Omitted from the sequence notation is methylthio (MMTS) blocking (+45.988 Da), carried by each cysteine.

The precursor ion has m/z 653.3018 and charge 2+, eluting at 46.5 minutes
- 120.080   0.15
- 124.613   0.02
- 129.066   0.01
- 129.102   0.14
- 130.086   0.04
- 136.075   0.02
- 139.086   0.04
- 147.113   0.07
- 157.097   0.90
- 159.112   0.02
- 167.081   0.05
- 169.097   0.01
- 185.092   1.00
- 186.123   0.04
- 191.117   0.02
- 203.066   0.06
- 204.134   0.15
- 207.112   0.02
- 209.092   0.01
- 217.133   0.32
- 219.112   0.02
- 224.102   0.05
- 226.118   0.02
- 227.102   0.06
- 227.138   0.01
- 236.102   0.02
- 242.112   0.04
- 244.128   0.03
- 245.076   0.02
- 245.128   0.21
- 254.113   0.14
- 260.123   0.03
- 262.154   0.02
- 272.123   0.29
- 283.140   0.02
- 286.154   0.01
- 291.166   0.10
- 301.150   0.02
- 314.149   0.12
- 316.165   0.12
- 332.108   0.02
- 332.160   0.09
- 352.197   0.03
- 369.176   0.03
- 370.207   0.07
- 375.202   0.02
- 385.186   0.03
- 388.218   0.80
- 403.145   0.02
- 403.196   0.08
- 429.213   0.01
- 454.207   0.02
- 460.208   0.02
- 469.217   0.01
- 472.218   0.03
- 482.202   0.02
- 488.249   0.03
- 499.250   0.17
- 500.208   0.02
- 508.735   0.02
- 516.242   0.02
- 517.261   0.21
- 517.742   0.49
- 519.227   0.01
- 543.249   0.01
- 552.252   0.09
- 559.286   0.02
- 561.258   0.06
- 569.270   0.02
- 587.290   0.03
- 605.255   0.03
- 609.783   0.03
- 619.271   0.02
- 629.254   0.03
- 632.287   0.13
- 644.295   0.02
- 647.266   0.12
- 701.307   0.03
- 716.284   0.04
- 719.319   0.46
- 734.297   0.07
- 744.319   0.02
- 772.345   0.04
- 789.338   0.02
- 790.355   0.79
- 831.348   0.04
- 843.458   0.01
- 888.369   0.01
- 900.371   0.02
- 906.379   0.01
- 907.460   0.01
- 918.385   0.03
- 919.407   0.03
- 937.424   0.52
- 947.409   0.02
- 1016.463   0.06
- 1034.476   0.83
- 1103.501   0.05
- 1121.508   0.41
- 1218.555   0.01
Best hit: SPSPFASDEPSGK - secure
Mods: none
Calculated mass: 1304.5885 Da
Intensity explained: 92%
From protein: Uncharacterized protein (AXG93_1823s1020, A0A176VWK6)
Protein positions: 1392-1404
Organism: Marchantia polymorpha
Residues whose order the peaks leave open: none
Labelled peaks: imm. F = 120.08, y1-H2O = 129.10, y1-NH3 = 130.09, y1 = 147.11, a2 = 157.10, b2-H2O = 167.08, b2 = 185.09, y2-H2O = 186.12, internal-FA-CO = 191.12, internal-SD = 203.07, y2 = 204.13, internal-EP-H2O = 209.09, internal-PF-CO = 217.13, internal-FA = 219.11, internal-PSG-H2O = 224.10, internal-EP = 227.10, internal-PSG = 242.11, a3 = 244.13, internal-DE = 245.08, internal-PF = 245.13, b3-H2O = 254.11, b3 = 272.12, y3 = 291.17, internal-SPF-H2O = 314.15, internal-PFA = 316.17, internal-SDE = 332.11, internal-SPF = 332.16, b4 = 369.18, y4-H2O = 370.21, y4 = 388.22, internal-ASDE = 403.15, internal-SPFA = 403.20, internal-PSPF = 429.21, y9-H2O²⁺ = 460.21, y9²⁺ = 469.22, a5 = 488.25, y5-H2O = 499.25, y10-H2O²⁺ = 508.74, b5 = 516.24, y5 = 517.26, y10²⁺ = 517.74, y11-H2O²⁺ = 552.25, y11²⁺ = 561.26, b6-H2O = 569.27, y12²⁺ = 609.78, y6 = 632.29, p-H2O²⁺ = 644.30, internal-PFASDE = 647.27, y7-H2O = 701.31, y7 = 719.32, y8-H2O = 772.35, b8 = 789.34, y8 = 790.36, b9-H2O = 900.37, b9 = 918.39, y9-H2O = 919.41, y9 = 937.42, y10-H2O = 1016.46, y10 = 1034.48, y11-H2O = 1103.50, y11 = 1121.51, y12 = 1218.56

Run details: The sample derives from Marchantia polymorpha. Proteins were cut into peptides with trypsin. Measured on Orbitrap Exploris 480 (HCD).